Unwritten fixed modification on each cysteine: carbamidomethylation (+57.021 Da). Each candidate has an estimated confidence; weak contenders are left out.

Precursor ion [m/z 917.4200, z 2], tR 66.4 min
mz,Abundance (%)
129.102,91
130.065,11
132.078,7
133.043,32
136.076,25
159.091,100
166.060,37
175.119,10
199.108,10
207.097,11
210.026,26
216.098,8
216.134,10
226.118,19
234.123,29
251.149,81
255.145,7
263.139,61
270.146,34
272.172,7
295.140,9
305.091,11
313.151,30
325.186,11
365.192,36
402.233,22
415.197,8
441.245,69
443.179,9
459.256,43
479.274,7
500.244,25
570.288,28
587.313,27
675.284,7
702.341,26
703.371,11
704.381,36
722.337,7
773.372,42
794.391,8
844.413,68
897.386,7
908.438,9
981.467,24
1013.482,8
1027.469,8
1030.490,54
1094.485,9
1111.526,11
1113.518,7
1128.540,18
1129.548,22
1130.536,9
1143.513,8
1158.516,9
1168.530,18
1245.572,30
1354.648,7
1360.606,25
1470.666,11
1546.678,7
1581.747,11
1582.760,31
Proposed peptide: SSLWDSQWAADQGPTGK (confidence 99%)
PTMs: none
Monoisotopic mass: 1832.8329 Da
Mass error: -4.1 ppm
Explained intensity: 47%
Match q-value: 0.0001
Order not shown by the fragments: S1-L3, S6-Q7, P14-K17
Ions assigned: y1-H2O = 129.102; immonium W = 159.091; b3-H2O = 270.146; internal GPTG = 313.151; y4 = 402.233; internal LWD = 415.197; y5-H2O = 441.245; y5 = 459.256; y6-NH3 = 570.288; y6 = 587.313; y7 = 702.341; y8 = 773.372; y9 = 844.413; y10 = 1030.490; y12 = 1245.572; y13 = 1360.606; y14 = 1546.678

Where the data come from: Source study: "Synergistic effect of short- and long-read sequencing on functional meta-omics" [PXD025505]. Sample conditions: organism: human gut metagenome; material: feces; clinical group: healthy; extract: protein fraction from sequential DNA/RNA/protein extraction, in-gel tryptic digest. Protease used: trypsin. Spectrometer: Q Exactive HF.